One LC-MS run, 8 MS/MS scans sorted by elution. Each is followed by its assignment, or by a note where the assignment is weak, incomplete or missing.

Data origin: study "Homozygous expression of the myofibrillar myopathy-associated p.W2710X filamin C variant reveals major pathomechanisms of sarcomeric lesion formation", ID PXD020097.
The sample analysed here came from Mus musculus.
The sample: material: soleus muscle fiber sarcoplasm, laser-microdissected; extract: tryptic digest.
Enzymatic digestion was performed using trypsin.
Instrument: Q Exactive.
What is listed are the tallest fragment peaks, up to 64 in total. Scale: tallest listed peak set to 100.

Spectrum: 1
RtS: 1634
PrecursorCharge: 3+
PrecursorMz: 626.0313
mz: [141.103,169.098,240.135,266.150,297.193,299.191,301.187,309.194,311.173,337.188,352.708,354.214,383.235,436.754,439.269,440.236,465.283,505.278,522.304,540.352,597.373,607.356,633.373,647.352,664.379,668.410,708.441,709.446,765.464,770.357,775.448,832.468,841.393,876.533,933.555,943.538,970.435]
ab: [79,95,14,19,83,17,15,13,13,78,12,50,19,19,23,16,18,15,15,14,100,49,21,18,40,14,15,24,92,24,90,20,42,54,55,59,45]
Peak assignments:
int(PA-CO) 141.103
int(PA) 169.098
int(PAA) 240.135
int(PAP) 266.150
b3 297.193
y5^2+ 299.191
y2 301.187
int(PAAA) 311.173
int(APAP) 337.188
b8^2+ 352.708
y7^2+ 383.235
b10^2+ 436.754
b5 439.269
int(PAPAK) 465.283
int(PAPAPA) 505.278
y5 597.373
b7 607.356
y6 668.410
y7 765.464
b9 775.448
y9 933.555
b11 943.538
Suggested sequence: KPAAAPAPAPAPAPAPAKPK[Carbamidomethyl] (prob. 0.45); KPAAAPAPAPAPAPAPAK[Carbamidomethyl]PK (prob. 0.15)
The fragments leave the site open.

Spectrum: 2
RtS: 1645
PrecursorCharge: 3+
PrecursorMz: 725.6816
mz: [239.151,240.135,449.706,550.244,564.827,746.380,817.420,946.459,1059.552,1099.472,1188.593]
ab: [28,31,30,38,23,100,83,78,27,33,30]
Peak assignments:
b2-H2O 239.151
b2-NH3 240.135
b7-H2O^2+ 449.706
b9-NH3^2+ 550.244
y6 746.380
y7 817.420
y8 946.459
y9 1059.552
b9-NH3 1099.472
y10 1188.593
Suggested sequence: QKYEETHAELEASQK[Formyl]EAR (prob. 0.40)

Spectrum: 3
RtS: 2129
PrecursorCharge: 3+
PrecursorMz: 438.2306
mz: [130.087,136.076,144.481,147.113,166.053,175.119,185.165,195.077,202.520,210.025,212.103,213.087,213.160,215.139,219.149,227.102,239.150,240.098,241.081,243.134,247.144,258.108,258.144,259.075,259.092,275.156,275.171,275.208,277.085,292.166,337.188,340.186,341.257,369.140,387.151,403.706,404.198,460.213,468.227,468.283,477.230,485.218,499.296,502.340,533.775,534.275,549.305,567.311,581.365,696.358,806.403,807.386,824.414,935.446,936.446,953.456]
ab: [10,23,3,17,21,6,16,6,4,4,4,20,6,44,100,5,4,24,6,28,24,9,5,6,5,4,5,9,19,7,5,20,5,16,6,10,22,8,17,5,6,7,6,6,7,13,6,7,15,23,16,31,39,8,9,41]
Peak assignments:
y1-NH3 130.087
immonium Y 136.076
y1 147.113
int(VL-CO) 185.165
int(VL) 213.160
int(LE-CO) 215.139
a2 219.149
int(EQ-H2O) 240.098
int(EE-H2O) 241.081
int(LE) 243.134
b2 247.144
int(EQ) 258.108
int(EE) 259.092
y4-H2O^2+ 275.156
y2 275.208
int(YK) 292.166
int(EQE-H2O) 369.140
int(EQE) 387.151
y6-H2O^2+ 403.706
y6-NH3^2+ 404.198
y7-H2O^2+ 468.227
y7^2+ 477.230
y8^2+ 533.775
y4-H2O 549.305
y4 567.311
y5 696.358
y6-H2O 806.403
y6-NH3 807.386
y6 824.414
y7-H2O 935.446
y7-H2O isotope 936.446
y7 953.456
Suggested sequence: FVLEQEEYKK (prob. 0.99)
PTMs: none
Elemental formula: C61H93N13O19
Cleavages seen: 7 of 9
Cleavage: one end was not made by the enzyme
Order not shown by the fragments: F1-V2, E7-Y8

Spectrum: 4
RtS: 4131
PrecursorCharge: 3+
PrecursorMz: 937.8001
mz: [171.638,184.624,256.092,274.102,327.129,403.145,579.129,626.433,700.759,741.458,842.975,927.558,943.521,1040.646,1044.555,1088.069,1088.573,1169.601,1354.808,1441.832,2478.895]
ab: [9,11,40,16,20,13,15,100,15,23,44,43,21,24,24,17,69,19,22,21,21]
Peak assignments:
b3-H2O 256.092
b3 274.102
b4-H2O 327.129
int(DSAE) 403.145
y5 626.433
y6 741.458
y8 927.558
y18^2+ 943.521
y9 1040.646
y20^2+ 1044.555
y21^2+ 1088.069
y22^2+ 1169.601
y12 1354.808
y13 1441.832
Suggested sequence: ADSAEYSAMTTGGQSSAK[Formyl]LSVDLRPLK (prob. 0.40)

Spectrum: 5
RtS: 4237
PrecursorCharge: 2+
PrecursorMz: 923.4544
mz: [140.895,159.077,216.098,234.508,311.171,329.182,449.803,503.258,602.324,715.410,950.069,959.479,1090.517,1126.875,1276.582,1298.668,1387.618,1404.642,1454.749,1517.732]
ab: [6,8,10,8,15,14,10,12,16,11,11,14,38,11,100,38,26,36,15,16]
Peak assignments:
int(SQ) 216.098
b3-H2O 311.171
b3 329.182
y4 503.258
y5 602.324
y6 715.410
y8 959.479
y9 1090.517
y11 1276.582
y12-NH3 1387.618
y12 1404.642
y13 1517.732
Suggested sequence: ISQIQGEMEDIVQEAR (prob. 0.99)
PTMs: none
Elemental formula: C76H128N22O29S
Cleavages seen: 8 of 15
Cleavage: one end was not made by the enzyme
Order not shown by the fragments: I1-Q3, G6-E7, E9-D10, Q13-R16

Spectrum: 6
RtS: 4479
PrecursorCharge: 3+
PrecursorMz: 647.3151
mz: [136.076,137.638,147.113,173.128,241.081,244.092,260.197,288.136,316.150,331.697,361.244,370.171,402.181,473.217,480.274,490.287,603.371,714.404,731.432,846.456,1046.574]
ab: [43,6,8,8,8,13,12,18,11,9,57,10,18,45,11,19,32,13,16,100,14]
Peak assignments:
immonium Y 136.076
y1 147.113
int(DQ) 244.092
y2 260.197
b2 288.136
int(SLD) 316.150
y3 361.244
b3 402.181
b4 473.217
y8^2+ 480.274
y4 490.287
y5 603.371
y6-NH3 714.404
y6 731.432
y7 846.456
y9 1046.574
Suggested sequence: MK[Formyl]NAYEESLDQLETLK (prob. 0.80); [Formyl]-MKNAYEESLDQLETLK (prob. 0.10)
The fragments leave the site open.

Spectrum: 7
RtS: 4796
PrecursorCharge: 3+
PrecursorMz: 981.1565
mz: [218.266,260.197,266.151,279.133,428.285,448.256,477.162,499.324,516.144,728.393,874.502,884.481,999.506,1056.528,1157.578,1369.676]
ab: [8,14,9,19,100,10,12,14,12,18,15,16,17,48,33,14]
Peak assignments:
y2 260.197
y4 428.285
y5 499.324
y7 728.393
b7 874.502
y9 884.481
y10 999.506
y11 1056.528
y12 1157.578
Suggested sequence: KIVEYLQSYDEITAMTGDGVNDAPALK (prob. 0.90)
PTMs: none
Elemental formula: C129H205N31O45S
Cleavages seen: 9 of 26
Cleavage: one end was not made by the enzyme
Order not shown by the fragments: K1-Q7, S8-M15, G19-V20, N21-D22, P24-A25, L26-K27

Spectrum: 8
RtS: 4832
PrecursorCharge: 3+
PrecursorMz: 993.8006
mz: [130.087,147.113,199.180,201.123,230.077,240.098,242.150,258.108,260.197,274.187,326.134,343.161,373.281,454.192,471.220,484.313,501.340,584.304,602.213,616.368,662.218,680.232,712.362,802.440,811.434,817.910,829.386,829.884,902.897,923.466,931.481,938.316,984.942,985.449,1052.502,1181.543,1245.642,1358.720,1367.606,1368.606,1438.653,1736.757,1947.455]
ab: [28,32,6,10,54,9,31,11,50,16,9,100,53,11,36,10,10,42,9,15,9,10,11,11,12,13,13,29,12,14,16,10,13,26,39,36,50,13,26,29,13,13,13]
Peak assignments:
y1-NH3 130.087
y1 147.113
int(SL) 201.123
b2 230.077
int(LQ) 242.150
int(ADA) 258.108
y2 260.197
b3-NH3 326.134
b3 343.161
y3 373.281
b4-NH3 454.192
b4 471.220
y4-NH3 484.313
y4 501.340
b5 584.304
y5 616.368
b6 712.362
b7 811.434
y7 923.466
y8 1052.502
y9 1181.543
y11 1367.606
y11 isotope 1368.606
y12 1438.653
y15-NH3 1736.757
Suggested sequence: NDLQLQVQSEADSLADAEERC[Trioxidation]DQLIK (prob. 0.85)
PTMs: trioxidation on C21
Elemental formula: C120H199N35O51S
Cleavages seen: 16 of 25
Order not shown by the fragments: N1-D2, Q8-L14, D16-A17, R20-C21